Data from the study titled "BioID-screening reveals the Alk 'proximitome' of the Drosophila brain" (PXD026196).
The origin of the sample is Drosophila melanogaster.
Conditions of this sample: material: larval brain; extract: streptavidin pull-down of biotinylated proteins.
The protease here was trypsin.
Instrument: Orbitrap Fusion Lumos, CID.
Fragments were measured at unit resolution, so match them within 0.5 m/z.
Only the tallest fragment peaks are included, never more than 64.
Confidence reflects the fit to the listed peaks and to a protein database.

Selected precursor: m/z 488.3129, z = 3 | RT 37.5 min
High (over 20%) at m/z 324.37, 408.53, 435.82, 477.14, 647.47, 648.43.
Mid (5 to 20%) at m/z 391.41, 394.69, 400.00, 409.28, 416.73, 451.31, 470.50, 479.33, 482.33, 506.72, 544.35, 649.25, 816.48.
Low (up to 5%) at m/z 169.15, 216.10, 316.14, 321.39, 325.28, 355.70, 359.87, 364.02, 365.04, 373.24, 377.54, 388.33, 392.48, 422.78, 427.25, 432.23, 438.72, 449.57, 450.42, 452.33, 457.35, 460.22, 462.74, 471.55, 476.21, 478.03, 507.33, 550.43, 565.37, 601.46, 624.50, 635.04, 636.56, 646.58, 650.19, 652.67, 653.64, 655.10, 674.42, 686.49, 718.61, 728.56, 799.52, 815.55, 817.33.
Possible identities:
1. SQK(+304.21)PAPVK(+304.21) | 99%
Mods: a TMTpro tag on K3 and a TMTpro tag on K8 | Monoisotopic mass: 1461.9164 Da | Error: +0.3 ppm | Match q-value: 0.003
Peaks accounted for:
y1: 451.31
y3: 647.47
y3++: 324.37
y5: 815.55
y5++: 408.53
y6++: 624.50
y6+++: 416.73
b2: 216.10
b4++: 373.24
b5: 816.48
b7++: 506.72
b5-NH3: 799.52
b5-H2O++ or y5-NH3++: 400.00
precursor-H2O+++: 482.33
y1 isotope: 452.33
b5 isotope: 817.33